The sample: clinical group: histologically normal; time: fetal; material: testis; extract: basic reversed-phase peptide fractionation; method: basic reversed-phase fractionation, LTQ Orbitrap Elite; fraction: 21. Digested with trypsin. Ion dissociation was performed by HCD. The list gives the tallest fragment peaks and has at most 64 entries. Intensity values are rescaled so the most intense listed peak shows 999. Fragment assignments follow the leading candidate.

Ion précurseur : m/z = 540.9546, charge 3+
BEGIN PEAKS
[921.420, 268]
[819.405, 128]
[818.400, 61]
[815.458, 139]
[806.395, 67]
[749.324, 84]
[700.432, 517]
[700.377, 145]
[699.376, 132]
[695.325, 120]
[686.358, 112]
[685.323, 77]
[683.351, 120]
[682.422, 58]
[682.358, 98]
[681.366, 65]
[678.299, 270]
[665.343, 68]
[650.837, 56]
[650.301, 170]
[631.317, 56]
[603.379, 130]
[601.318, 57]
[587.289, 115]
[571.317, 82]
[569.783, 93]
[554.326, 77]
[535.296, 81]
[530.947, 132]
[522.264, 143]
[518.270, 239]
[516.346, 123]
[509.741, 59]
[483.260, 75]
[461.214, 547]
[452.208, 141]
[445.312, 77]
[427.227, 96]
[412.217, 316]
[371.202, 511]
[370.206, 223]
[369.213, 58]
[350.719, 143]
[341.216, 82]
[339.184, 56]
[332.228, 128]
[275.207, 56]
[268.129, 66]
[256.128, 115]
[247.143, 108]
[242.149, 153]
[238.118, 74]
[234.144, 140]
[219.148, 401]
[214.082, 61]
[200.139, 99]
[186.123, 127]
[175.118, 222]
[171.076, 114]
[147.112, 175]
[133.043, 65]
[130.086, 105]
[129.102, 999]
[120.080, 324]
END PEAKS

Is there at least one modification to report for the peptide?
Yes, it is modified: carbamidomethylation on C5.

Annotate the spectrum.
* 120.080 = b2-NH3++
* 129.102 = y1-H2O
* 130.086 = y1-NH3
* 133.043 = immonium C(cam)
* 147.112 = y1
* 186.123 = int GK
* 238.118 = int PSA-H2O
* 242.149 = int AIG
* 256.128 = int PSA
* 275.207 = y2
* 332.228 = y3
* 350.719 = y7++
* 369.213 = int PSAI
* 371.202 = b3
* 445.312 = y4
* 452.208 = b7-H2O++
* 461.214 = b7++
* 509.741 = b8++
* 516.346 = y5
* 518.270 = b4
* 554.326 = int PSAIGK
* 603.379 = y6
* 650.301 = a5
* 678.299 = b5
* 682.422 = y7-H2O
* 700.432 = y7
* 806.395 = b6
* 815.458 = y8
* 921.420 = b7

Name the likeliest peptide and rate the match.
  RVDFC[+57.0215]KDPSAIGKK (confidence 99%)